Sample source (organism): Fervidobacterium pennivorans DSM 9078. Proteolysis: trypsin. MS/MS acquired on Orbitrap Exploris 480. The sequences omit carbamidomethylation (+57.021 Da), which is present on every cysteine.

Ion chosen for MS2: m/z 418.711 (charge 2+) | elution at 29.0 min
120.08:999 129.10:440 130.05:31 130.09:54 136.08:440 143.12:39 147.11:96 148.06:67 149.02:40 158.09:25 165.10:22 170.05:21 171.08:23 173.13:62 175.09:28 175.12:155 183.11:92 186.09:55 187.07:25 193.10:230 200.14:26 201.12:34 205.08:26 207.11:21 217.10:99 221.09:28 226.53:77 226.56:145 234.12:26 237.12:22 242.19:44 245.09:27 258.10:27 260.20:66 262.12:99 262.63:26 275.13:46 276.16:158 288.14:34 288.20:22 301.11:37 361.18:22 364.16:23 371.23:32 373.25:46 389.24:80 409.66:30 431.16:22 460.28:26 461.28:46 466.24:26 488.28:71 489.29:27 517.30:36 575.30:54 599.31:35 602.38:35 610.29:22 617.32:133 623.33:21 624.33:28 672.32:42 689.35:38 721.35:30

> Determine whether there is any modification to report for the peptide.
No, none to report.

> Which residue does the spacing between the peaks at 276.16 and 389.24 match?
The peaks are 113.08 apart, matching leucine or isoleucine (L/I) with residue mass 113.08.

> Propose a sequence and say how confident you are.
FNADIKE (0.95)

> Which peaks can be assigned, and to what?
120.08 -> imm(F), 276.16 -> y2, 262.12 -> b2, 389.24 -> y3, 148.06 -> y1, 575.30 -> y5, 672.32 -> y6-NH3, 689.35 -> y6, 301.11 -> internal NAD, 371.23 -> y3-H2O, 130.05 -> y1-H2O, 245.09 -> b2-NH3, 234.12 -> a2, 431.16 -> b4-NH3

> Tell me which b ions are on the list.
b2.